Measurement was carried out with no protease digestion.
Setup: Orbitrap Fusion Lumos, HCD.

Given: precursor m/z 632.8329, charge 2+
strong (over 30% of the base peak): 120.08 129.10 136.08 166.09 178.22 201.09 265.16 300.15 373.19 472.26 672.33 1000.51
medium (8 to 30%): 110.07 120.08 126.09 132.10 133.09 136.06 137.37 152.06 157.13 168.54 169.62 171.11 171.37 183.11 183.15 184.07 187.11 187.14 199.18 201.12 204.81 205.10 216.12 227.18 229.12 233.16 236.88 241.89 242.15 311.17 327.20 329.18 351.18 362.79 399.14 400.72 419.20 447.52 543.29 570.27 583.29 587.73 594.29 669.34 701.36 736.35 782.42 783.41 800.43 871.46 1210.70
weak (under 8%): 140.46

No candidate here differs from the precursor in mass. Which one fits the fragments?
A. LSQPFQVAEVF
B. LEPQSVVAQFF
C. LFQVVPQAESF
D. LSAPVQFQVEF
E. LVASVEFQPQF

A; LSQPFQVAEVF.

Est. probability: 99%
Peak identities: 166.09 [y1 +F], 265.16 [y2 +V], 201.12 [b2 +LS], 329.18 [b3 +Q], 701.36 [b6 +PFQ], 800.43 [b7 +V], 871.46 [b8 +A], 1000.51 [b9 +E], 183.11 [b2-18], 311.17 [b3-18], 782.42 [b7-18], 783.41 [b7-17], 300.15 [internal VAE], 373.19 [internal QPF], 472.26 [internal PFQV], 543.29 [internal PFQVA], 672.33 [internal PFQVAE], 120.08 [Imm-F]